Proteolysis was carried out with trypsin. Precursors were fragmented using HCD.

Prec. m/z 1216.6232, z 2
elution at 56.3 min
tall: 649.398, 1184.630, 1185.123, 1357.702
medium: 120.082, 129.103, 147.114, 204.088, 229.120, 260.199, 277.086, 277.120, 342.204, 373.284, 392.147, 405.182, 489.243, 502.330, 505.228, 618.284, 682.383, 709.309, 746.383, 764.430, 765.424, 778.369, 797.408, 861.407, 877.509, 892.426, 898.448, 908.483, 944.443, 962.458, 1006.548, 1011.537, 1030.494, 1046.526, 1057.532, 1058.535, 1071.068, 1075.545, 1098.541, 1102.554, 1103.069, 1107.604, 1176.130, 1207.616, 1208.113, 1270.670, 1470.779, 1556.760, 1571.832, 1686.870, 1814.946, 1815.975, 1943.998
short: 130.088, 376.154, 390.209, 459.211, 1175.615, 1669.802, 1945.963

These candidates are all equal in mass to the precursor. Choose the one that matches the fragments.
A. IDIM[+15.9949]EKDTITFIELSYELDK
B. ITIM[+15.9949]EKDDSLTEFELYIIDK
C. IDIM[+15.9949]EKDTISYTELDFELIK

IDIM[+15.9949]EKDTISYTELDFELIK, listed as C. Matched b and y ions: 16 for A, 4 for B and 28 for C.

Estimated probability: 99%
Assignments: F immonium = 120.082 | y_1-H2O = 129.103 | y_1-NH3 = 130.088 | y_1 = 147.114 | b_2 = 229.120 | y_2 = 260.199 | M[+15.9949]E internal = 277.086 | FE internal = 277.120 | b_3 = 342.204 | y_3 = 373.284 | DIM[+15.9949] internal = 376.154 | FEL internal = 390.209 | DFE internal = 392.147 | M[+15.9949]EK internal = 405.182 | TELD internal = 459.211 | b_4 = 489.243 | y_4 = 502.330 | b_5 = 618.284 | y_5 = 649.398 | b_6-CH4SO = 682.383 | b_6 = 746.383 | y_6 = 764.430 | b_13++ = 778.369 | b_7-CH4SO = 797.408 | b_7 = 861.407 | y_7 = 877.509 | b_15++ = 892.426 | b_8-H2O = 944.443 | b_8 = 962.458 | y_8 = 1006.548 | b_9-CH4SO = 1011.537 | b_17++ = 1030.494 | b_9-H2O = 1057.532 | b_9-H2O 13C = 1058.535 | b_9 = 1075.545 | y_18++ = 1102.554 | y_9 = 1107.604 | parent-H2O++ = 1207.616 | parent-NH3++ = 1208.113 | y_10 = 1270.670 | y_11 = 1357.702 | y_12 = 1470.779 | y_13 = 1571.832 | y_14 = 1686.870 | y_15 = 1814.946 | y_16 = 1943.998